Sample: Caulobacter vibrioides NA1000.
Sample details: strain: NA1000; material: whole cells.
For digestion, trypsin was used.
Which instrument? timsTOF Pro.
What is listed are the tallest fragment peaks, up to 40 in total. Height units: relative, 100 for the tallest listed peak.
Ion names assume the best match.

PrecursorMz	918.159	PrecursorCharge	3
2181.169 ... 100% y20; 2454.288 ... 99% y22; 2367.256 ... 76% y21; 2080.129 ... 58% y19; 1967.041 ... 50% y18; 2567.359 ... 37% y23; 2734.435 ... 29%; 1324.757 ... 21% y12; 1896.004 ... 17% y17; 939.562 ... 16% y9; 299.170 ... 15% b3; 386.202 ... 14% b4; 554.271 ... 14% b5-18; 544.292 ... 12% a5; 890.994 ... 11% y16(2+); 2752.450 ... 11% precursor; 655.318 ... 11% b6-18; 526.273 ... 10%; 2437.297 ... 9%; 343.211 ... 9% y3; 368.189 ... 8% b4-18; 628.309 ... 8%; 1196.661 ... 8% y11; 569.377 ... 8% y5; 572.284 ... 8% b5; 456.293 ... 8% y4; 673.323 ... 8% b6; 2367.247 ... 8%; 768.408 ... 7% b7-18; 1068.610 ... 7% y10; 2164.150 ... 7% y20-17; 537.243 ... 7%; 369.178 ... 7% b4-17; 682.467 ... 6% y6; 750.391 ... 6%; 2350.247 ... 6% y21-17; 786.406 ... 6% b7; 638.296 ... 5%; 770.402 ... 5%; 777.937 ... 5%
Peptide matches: {"GQLSWTIADEVEVKQEGAELLLAPR": 0.99}
PTMs: none; Elemental formula: C122H198N32O40; Share of listed intensity explained: 88%; From protein: Large ribosomal subunit protein uL6 (rplF, B8H4E9); Position in protein: 31-55; Order not shown by the fragments: G1-Q2, E10-V13, G17-E19, A23-R25